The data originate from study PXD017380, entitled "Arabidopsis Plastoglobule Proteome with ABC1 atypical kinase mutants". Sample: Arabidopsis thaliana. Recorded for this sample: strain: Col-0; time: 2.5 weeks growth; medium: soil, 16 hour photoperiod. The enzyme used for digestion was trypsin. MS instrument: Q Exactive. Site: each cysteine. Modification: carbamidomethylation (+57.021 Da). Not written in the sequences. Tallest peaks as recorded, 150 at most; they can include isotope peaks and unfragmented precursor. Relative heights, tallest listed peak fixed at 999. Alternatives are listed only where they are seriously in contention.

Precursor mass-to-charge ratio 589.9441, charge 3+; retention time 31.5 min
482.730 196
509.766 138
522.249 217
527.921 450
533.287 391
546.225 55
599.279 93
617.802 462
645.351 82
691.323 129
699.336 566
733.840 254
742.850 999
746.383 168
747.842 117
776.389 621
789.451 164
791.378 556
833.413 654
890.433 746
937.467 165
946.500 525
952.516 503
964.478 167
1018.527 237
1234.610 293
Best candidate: DAPSYSEKNWGGGFPR - almost certain, 99%
PTMs: none | Backbone bonds with an ion: 8 of 15 | Observed mass: 1766.810 Da | Order not fixed by the main ion series: D1-A2, S6-E7, W10-G11, G12-R16
What each peak is:
mz,ion
533.287,y5
776.389,y7
890.433,y8
1018.527,y9
509.766,y9²⁺
1234.610,y11
617.802,y11²⁺
699.336,y12²⁺
742.850,y13²⁺
791.378,y14²⁺
527.921,y14³⁺
733.840,y13-H2O²⁺